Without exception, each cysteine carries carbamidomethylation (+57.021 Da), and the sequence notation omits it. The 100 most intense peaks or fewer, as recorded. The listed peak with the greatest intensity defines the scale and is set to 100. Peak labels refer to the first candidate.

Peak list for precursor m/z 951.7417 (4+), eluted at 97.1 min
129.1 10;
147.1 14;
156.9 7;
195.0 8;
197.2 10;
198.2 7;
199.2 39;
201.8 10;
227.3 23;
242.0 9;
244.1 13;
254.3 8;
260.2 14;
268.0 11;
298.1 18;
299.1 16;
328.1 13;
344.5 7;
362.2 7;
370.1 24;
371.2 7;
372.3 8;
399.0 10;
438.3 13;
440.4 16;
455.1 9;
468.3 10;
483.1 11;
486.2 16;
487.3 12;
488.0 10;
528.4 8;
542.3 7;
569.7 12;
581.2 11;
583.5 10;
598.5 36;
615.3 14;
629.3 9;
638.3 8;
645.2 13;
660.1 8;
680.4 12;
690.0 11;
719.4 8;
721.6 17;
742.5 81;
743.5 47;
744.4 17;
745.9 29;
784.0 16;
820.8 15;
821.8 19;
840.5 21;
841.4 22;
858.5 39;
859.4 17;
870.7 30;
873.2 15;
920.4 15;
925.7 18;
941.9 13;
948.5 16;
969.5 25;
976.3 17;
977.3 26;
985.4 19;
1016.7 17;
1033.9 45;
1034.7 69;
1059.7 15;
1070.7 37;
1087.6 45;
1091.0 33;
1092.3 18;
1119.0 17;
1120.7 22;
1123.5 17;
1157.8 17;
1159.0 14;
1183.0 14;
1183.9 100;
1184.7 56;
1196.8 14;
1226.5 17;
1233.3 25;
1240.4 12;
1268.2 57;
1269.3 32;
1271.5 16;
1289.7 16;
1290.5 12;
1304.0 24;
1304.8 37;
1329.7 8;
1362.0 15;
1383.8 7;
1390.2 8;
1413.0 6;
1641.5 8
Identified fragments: 742.5 y7, 743.5 y7 isotope, 1033.9 y20++, 199.2 a2, 870.7 y17++, 745.9 b20+++, 227.3 b2, 840.5 y8-NH3, 985.4 y9 or y19++, 298.1 b3, 1226.5 b11, 976.3 b17++ or y19-H2O++, 1289.7 y24++, 147.1 y1, 1183.0 b21++, 260.2 y2, 129.1 y1-H2O
Putative peptide: ILAEFGDHLTEEQRVPDNLGELGALTQDPSANIIK (90%)
PTMs: none | Molecular formula: C166H267N45O57 | Calculated monoisotopic mass: 3802.9377 Da | Precursor mass error: -0.0 ppm | Bonds covered: 10 of 34 | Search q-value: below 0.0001 | Species: Mycolicibacterium smegmatis | Order not shown by the fragments: E4-E11, E12-V15, P16-N18, L19-G20, L22-D28, P29-I33

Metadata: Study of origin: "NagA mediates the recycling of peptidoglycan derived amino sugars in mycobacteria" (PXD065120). Sample organism: Mycolicibacterium smegmatis. Sample details: material: whole cells; medium: Middlebrook 7H9; time: mid-exponential phase (OD600 0.8); genotype: wild type. Proteolytic enzyme: trypsin. The spectra were recorded on Orbitrap Fusion. Expect fragment mass errors of up to 0.5 m/z.